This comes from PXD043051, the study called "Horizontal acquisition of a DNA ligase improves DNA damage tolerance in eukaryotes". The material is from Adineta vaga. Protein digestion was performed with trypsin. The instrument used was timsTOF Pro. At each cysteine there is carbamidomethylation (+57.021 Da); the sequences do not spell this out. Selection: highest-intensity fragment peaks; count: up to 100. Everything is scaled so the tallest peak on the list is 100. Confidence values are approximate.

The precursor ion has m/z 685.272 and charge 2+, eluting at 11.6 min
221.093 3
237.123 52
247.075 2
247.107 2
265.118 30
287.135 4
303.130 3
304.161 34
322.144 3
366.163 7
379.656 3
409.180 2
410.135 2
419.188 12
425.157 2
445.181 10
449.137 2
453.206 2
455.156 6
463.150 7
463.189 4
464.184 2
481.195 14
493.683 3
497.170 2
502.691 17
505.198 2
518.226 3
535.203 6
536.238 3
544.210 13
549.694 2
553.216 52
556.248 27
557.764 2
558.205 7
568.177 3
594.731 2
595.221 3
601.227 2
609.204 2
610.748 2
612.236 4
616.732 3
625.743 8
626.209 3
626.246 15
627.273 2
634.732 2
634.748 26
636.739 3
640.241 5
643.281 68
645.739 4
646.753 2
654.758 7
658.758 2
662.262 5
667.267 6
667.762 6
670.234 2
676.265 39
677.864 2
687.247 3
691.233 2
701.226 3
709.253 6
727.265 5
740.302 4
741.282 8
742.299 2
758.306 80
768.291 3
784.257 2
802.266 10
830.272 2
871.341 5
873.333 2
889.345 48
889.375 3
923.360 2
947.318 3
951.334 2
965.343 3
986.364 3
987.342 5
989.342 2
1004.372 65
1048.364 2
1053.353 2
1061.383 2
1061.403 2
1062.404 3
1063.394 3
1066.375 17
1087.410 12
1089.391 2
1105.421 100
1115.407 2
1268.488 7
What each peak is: 304.16 = y(2) +ER; 419.19 = y(3) +D; 556.25 = y(4) +H; 643.28 = y(5) +S; 322.14 = y(5)(2+); 758.31 = y(6) +D; 379.66 = y(6)(2+); 889.35 = y(7) +M; 445.18 = y(7)(2+); 1004.37 = y(8) +D; 502.69 = y(8)(2+); 1105.42 = y(9) +T; 553.22 = y(9)(2+); 1268.49 = y(10) +Y; 634.75 = y(10)(2+); 265.12 = b(2) +TY; 366.16 = b(3) +T; 481.20 = b(4) +D; 612.24 = b(5) +M; 727.27 = b(6) +D; 1066.38 = b(9) +SHD; 287.14 = y(2)-17; 626.25 = y(5)-17; 740.30 = y(6)-18; 741.28 = y(6)-17; 871.34 = y(7)-18; 986.36 = y(8)-18; 987.34 = y(8)-17; 493.68 = y(8)-18(2+); 1087.41 = y(9)-18; 544.21 = y(9)-18(2+); 625.74 = y(10)-18(2+); 247.11 = b(2)-18; 463.19 = b(4)-18; 709.25 = b(6)-18; 1048.36 = b(9)-18; 237.12 = a(2); 676.27 = prec-18(2+); 247.08 = internal DM; 449.14 = internal DMDS; 463.15 = internal TDMD
Sequence: TYTDMDSHDER 99%
Modified residues: none | Elemental formula: C54H80N16O24S | Share of listed intensity explained: 82% | Neutral mass: 1368.529 Da